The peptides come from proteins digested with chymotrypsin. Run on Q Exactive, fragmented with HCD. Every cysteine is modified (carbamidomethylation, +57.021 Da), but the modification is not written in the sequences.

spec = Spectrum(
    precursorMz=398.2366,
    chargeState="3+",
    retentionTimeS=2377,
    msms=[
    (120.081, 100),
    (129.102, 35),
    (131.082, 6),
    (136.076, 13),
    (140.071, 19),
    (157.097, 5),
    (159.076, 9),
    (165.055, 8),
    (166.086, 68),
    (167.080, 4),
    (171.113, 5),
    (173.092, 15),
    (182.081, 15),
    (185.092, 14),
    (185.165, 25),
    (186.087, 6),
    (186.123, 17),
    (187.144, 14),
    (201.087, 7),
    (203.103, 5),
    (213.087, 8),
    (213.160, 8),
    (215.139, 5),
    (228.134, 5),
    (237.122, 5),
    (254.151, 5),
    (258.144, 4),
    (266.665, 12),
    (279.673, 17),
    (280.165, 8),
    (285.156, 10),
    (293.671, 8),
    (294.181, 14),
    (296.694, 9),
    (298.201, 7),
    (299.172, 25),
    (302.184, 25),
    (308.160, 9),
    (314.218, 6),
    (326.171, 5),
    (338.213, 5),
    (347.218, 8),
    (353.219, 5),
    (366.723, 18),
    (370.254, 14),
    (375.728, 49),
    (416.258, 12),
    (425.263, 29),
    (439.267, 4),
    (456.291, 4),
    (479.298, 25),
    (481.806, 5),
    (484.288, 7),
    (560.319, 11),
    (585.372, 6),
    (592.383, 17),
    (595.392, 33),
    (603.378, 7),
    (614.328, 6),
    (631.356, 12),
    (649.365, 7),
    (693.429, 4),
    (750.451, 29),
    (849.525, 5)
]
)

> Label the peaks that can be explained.
y1+ +F 166.09
y2+ +K 294.18
y4+ +GK 479.30
y5+ +I 592.38
y5++ 296.69
y6+ +T 693.43
y6++ 347.22
y7+ +G 750.45
y7++ 375.73
y8+ +V 849.53
y8++ 425.26
y9++ +L 481.81
y6-H2O++ 338.21
y7-H2O++ 366.72
y8-H2O++ 416.26
b2-H2O+ 213.09
b3-H2O+ 326.17
a2+ 203.10
int VG-CO 129.10
int GT-CO 131.08
int VG 157.10
int GT 159.08
int IG 171.11
int LV-CO 185.17
int GK 186.12
int TL-CO 187.14
int LV 213.16
int TL 215.14
int VGT 258.14
int GKK 314.22
Imm-F 120.08

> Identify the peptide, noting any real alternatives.
ETLVGTIGKKF
Reliability: 0.99

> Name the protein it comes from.
M-phase phosphoprotein 6 (MPHOSPH6, Q99547), residues 119 to 129.